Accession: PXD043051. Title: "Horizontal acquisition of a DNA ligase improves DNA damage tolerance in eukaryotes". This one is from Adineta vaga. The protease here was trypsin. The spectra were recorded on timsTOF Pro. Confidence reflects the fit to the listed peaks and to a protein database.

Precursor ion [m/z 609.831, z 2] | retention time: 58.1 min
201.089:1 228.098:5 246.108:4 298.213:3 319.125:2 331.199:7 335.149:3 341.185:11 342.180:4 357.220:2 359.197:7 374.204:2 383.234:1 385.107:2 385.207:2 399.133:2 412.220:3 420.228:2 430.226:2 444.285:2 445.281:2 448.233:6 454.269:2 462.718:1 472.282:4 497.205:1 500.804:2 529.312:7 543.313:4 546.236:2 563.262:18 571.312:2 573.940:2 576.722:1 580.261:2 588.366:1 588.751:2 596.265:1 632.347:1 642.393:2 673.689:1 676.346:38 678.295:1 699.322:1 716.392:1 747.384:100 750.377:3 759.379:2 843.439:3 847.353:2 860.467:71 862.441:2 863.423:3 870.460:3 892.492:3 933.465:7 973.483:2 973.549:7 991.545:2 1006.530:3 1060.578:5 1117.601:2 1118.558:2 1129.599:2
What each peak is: 747.384 is y6 | 860.467 is y7 | 676.346 is y5 | 563.262 is y4 | 341.185 is b4-H2O | 359.197 is b4 | 331.199 is a4 | 973.549 is y8 | 448.233 is y3 | 228.098 is b3-H2O | 1060.578 is y9 | 246.108 is b3 | 543.313 is b6 | 472.282 is b5 | 298.213 is int(IIA) | 335.149 is y2 | 843.439 is y7-NH3 | 430.226 is y3-H2O | 1117.601 is y10 | 454.269 is b5-H2O | 546.236 is y4-NH3
Leading candidate: TGSIIAIDLC(cam)R [0.99]
Chemical formula: C51H91N15O17S
Monoisotopic mass: 1217.6438 Da
Matched intensity: 77%
Observed mass: 1217.647 Da
Order not fixed by the main ion series: C10-R11